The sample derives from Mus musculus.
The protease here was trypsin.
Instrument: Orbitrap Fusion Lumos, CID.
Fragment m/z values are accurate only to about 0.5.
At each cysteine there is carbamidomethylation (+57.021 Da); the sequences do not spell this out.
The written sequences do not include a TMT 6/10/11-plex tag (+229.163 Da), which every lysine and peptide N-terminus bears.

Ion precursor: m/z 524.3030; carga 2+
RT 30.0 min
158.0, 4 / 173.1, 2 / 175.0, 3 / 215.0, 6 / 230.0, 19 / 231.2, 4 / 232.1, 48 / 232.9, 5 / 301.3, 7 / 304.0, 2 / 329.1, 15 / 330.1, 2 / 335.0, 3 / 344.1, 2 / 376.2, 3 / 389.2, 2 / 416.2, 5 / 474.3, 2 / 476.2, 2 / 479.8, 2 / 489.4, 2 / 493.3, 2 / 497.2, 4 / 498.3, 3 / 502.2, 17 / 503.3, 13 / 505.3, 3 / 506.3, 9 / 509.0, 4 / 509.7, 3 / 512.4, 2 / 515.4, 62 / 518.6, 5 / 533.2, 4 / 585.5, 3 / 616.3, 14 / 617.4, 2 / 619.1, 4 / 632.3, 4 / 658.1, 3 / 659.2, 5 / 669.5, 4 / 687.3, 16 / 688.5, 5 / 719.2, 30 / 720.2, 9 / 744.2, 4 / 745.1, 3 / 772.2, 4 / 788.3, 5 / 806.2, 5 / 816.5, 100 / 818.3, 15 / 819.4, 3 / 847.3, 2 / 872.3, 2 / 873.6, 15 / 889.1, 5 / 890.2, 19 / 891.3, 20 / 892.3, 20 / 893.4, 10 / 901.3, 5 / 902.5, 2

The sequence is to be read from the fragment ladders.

A precursor at m/z 524.3030 with charge 2+ means a neutral mass of 1046.591 Da.

We read the y series from the C-terminus, starting from water plus a proton (19.018):
y1 175.0: +156.0 = R
y2 232.1: +57.1 = G
y? 533.2: +301.1 = a gap, perhaps D + W
y? 632.3: +99.1 = V
y? 719.2: +86.9 = S
Delta (MH+ - last y): 328.4 = V with the terminal +229.16

b ions, from the N-terminus, starting at a proton (1.007):
b1 329.1: +328.1 = V with the terminal +229.16
b2 416.2: +87.1 = S
b4 616.3: +200.1 = a gap, perhaps A + E, or L/I + S, or T + V
b5 687.3: +71.0 = A
b6 816.5: +129.2 = E
b7 873.6: +57.1 = G
Gap from the last b ion to MH+ - H2O: 156.0 = R

The complement of y 533.2 lies 100.9 from b 616.3: T

Result: VSVTAEGR, 1046.592 Da (calculated).

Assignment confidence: confident
Ion assignments:
y1	175.0
y2-NH3	215.0
y2	232.1
a1	301.3
b1	329.1
y3-NH3	344.1
b2	416.2
b3-H2O	497.2
y5	533.2
b4	616.3
b4 isotope	617.4
y6	632.3
b5-H2O	669.5
b5	687.3
b5 isotope	688.5
y7	719.2
y7 isotope	720.2
b6	816.5
b7	873.6